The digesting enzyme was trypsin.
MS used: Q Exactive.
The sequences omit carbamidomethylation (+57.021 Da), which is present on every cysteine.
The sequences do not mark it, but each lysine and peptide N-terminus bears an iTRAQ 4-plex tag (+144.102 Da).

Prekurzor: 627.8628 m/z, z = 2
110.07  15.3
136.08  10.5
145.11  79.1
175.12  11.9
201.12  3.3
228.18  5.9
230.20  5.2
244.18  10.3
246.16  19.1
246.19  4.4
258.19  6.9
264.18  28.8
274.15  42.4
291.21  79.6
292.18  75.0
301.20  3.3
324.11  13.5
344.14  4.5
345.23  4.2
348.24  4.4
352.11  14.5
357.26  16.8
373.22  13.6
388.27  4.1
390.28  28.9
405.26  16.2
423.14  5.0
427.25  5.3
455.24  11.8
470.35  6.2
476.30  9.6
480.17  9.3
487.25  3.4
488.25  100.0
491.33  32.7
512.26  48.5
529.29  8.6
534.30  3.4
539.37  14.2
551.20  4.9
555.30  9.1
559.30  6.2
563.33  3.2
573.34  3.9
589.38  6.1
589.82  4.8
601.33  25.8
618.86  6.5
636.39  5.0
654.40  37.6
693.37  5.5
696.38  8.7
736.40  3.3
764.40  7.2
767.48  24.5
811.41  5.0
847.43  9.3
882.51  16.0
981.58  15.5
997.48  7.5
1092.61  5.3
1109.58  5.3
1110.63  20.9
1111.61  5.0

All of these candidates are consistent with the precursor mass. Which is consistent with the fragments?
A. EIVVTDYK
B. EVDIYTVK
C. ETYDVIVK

Chosen: B (EVDIYTVK). Counting the matched b and y ions gives 3 for A, 12 for B and 4 for C.

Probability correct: 0.99
Peaks accounted for: 291.21 = y1; 390.28 = y2; 491.33 = y3; 654.40 = y4; 767.48 = y5; 882.51 = y6; 981.58 = y7; 274.15 = b1; 373.22 = b2; 488.25 = b3; 601.33 = b4; 764.40 = b5; 636.39 = y4-H2O; 847.43 = b6-H2O; 246.16 = a1; 345.23 = a2; 573.34 = a4; 736.40 = a5; 618.86 = p-H2O²⁺; 201.12 = internal TV; 136.08 = imm(Y); 145.11 = intact tag